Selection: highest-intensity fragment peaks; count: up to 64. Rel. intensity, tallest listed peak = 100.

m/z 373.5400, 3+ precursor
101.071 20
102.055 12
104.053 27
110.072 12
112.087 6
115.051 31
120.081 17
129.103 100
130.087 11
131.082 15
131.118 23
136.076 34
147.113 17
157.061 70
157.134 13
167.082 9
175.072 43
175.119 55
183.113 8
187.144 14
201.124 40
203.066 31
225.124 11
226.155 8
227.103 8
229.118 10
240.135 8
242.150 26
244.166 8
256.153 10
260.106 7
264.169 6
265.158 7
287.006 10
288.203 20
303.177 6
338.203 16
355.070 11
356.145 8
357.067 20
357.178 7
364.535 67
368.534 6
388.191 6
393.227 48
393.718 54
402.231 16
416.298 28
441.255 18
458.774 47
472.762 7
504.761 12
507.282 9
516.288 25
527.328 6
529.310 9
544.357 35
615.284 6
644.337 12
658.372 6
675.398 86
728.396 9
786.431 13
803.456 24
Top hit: SDLQMQKIR - fairly high, 90%
From protein: Probable rRNA-processing protein EBP2 (EBNA1BP2, Q99848)
Residues: 143-151
Protein's organism: Homo sapiens
Measured neutral mass: 1117.598 Da
Stretches of unproven order: none
Ion assignments: [(101.071, "immonium Q"), (104.053, "immonium M"), (112.087, "immonium R-NH3"), (175.072, "a2"), (175.119, "y1"), (201.124, "int. DL-CO"), (203.066, "b2"), (229.118, "int. DL"), (242.150, "int. LQ"), (260.106, "int. QM"), (264.169, "y4-NH3++"), (288.203, "y2"), (338.203, "y5++"), (357.178, "int. DLQ"), (393.718, "y6-NH3++"), (402.231, "y6++"), (416.298, "y3"), (458.774, "y7++"), (507.282, "y8-H2O++"), (516.288, "y8++"), (527.328, "y4-NH3"), (544.357, "y4"), (658.372, "y5-NH3"), (675.398, "y5"), (786.431, "y6-NH3"), (803.456, "y6")]

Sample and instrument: Sampled organism(s): Homo sapiens. Sample conditions: strain: K562; material: nuclear fraction; extract: total protein; method: nanoLC-MS/MS Q Exactive Plus, data-dependent. Peptides were produced with trypsin as the protease. Fragmented by HCD.